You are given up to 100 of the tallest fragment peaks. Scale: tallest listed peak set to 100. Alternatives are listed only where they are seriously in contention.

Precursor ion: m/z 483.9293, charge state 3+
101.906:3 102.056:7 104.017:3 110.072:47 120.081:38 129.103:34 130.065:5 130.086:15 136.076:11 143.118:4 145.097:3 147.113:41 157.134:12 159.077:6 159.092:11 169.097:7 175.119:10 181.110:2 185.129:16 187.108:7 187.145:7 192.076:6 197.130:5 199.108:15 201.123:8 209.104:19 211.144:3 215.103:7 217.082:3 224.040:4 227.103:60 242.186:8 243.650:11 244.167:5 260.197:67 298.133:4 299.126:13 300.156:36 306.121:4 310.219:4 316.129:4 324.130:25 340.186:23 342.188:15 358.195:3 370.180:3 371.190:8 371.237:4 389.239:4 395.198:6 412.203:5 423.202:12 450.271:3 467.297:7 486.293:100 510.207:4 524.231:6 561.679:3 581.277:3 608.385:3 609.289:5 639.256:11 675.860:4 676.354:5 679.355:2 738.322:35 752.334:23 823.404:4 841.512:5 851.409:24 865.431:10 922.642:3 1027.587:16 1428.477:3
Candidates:
1) VDAHWELIPEIK [confident, 99%]
Modified residues: none
Calculated mass: 1448.7664 Da
Precursor mass error: -0.2 ppm
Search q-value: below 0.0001
Taxon: Bacillus subtilis
Residues whose order the peaks leave open: A3-H4
Assigned peaks:
- y4+, 486.293
- y2+, 260.197
- internal-PE, 227.103
- imm. H, 110.072
- y1+, 147.113
- b6+, 738.322
- y1-H2O+, 129.103
- internal-DAH, 324.130
- b7+, 851.409
- internal-IPE, 340.186
- internal-AH, 209.104
- y8+, 1027.587
- y1-NH3+, 130.086
- internal-PE-CO, 199.108
- b4+, 423.202
- y4++, 243.650
- imm. W, 159.092
- y2-H2O+, 242.186
- b2+, 215.103
- a2+, 187.108
- imm. E, 102.056
- y7+, 841.512
- internal-DAHW, 510.207
- internal-WE, 316.129
- y11++, 675.860
- y3+, 389.239
- internal-IP, 211.144
- internal-AH-CO, 181.110

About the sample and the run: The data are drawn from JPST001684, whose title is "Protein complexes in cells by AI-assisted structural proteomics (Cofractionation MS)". Taxon: Bacillus subtilis subsp. subtilis str. 168. Conditions of this sample: strain: 168. enzyme=trypsin. The mass spectrometer was Q Exactive.